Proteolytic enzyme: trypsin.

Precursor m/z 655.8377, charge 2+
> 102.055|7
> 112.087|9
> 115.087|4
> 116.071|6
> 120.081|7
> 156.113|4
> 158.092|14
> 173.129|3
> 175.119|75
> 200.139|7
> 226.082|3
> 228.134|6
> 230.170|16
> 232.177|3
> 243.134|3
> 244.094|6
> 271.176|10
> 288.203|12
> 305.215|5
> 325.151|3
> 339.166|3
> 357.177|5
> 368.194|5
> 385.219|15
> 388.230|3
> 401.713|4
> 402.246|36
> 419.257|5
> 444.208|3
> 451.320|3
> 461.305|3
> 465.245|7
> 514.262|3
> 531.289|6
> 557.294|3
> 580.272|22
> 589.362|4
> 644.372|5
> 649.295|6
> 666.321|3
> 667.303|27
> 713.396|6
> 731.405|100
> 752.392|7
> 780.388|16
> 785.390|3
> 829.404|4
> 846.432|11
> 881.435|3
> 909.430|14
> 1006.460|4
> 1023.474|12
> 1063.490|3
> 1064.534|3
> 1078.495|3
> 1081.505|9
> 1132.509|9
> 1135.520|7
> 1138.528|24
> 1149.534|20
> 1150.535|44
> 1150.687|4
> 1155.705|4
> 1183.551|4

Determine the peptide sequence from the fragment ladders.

The precursor has m/z 655.8377 and charge 2+, which gives a neutral mass of 1309.661 Da.

Start at 19.018 (water plus a proton) and follow the y series from the C-terminus:
y1 175.119: +156.101 = R
y2 288.203: +113.084 = L/I
y3 402.246: +114.043 = N
y4 531.289: +129.043 = E
y5 644.372: +113.083 = L/I
y6 731.405: +87.033 = S
y7 846.432: +115.027 = D
Taking the last y ion from MH+ leaves 464.24 = C(+57.02) with the terminal +304.21

From a start of one proton (1.007), the b ions read from the N-terminal end:
b1 465.245: +464.238 = C(+57.02) with the terminal +304.21
b2 580.272: +115.027 = D
b3 667.303: +87.031 = S
b4 780.388: +113.085 = L/I
b5 909.430: +129.042 = E
b6 1023.474: +114.044 = N
From: last b ion; to: whole peptide (MH+ - H2O); difference: 269.18 = a gap, perhaps L/I + R

matched_peptide = (tmtpro)-C(cam)DSLENLR; calculated_mass = 1309.662 Da. Note that the steps do not separate L from I.

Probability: 99%
Fragment assignments: y1 175.119, y2 288.203, y3 402.246, y4 531.289, y5 644.372, y6 731.405, y7 846.432, b1 465.245, b2 580.272, b3 667.303, b4 780.388, b5 909.430, b6 1023.474, y1-NH3 158.092, y2-NH3 271.176, y3-NH3 385.219, y4-NH3 514.262, y6-H2O 713.396, y7-NH3 829.404, b3-H2O 649.295, a4 752.392, a5 881.435, int(NL-CO) 200.139, int(EN-H2O) 226.082, int(NL) 228.134, int(LE) 243.134, int(EN) 244.094, int(LEN-H2O) 339.166, int(LEN) 357.177, int(SLEN) 444.208, E immonium 102.055, R-NH3 immonium 112.087, cleaved tag 305.215